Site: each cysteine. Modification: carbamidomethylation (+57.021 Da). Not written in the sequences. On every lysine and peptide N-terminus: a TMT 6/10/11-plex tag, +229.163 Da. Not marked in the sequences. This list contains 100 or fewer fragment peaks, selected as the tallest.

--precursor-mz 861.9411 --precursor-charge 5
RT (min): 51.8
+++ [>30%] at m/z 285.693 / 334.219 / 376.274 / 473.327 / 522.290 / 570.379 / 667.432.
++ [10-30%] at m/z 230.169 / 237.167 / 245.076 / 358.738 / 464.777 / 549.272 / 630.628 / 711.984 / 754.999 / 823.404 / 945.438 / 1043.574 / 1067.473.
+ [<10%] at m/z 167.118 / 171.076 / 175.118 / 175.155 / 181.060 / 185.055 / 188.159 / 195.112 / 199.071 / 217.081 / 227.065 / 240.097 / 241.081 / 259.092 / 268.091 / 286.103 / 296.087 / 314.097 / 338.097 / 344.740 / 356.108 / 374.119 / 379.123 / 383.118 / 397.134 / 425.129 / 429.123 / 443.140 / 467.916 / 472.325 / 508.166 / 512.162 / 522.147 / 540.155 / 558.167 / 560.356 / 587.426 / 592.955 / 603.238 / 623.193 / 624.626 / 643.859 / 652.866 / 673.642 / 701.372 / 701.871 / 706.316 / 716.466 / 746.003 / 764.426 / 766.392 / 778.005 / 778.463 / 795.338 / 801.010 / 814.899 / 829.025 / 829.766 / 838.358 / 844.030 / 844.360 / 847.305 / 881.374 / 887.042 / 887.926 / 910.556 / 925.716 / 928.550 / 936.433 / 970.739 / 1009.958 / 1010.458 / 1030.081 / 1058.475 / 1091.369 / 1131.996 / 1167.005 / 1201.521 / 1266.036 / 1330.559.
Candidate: KEPDDSRDEDEDEDES[Phospho]S[Phospho]EEDS[Phospho]EDEEPPPK
Match confidence: 80%
Not ruled out: something unlisted [20%]
Precursor neutral mass: 4304.669 Da
Interpreted peaks: 473.327 (y2), 285.693 (y3++), 334.219 (y4++), 667.432 (y4), 570.379 (y3), 376.274 (y1), 522.290 (b5++), 230.169 (whole tag), 711.984 (b14+++), 237.167 (y2++), 945.438 (b12++), 630.628 (b12+++), 1067.473 (b14++), 823.404 (b10++), 464.777 (b4++), 358.738 (b2++), 1043.574 (b5), 754.999 (b15+++), 549.272 (b10+++), 245.076 (DE internal), 716.466 (b2), 241.081 (EE-H2O internal), 195.112 (PP internal), 701.871 (b8++ 13C), 701.372 (b8++), 167.118 (PP-CO internal), 1131.996 (b15++), 259.092 (EE internal), 217.081 (DE-CO internal), 467.916 (b8+++), 673.642 (b13+++), 887.926 (b11++), 928.550 (b4), 936.433 (b12-H2O++), 587.426 (b1), 374.119 (EDE internal), 227.065 (DE-H2O internal), 1010.458 (b13++ 13C), 1058.475 (b14-H2O++), 356.108 (EDE-H2O internal), 643.859 (b7++), 1009.958 (b13++), 778.463 (y5-H2O)

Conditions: Source species: Homo sapiens. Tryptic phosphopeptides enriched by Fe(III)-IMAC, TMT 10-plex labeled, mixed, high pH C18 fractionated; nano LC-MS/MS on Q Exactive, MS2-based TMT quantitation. Recorded for this sample: material: biliary tract cancer cells; strain: KKU-100; time: 30 min; extract: Fe(III)-IMAC phosphopeptide enrichment. Digestion of the proteins employed trypsin. The data come from Q Exactive.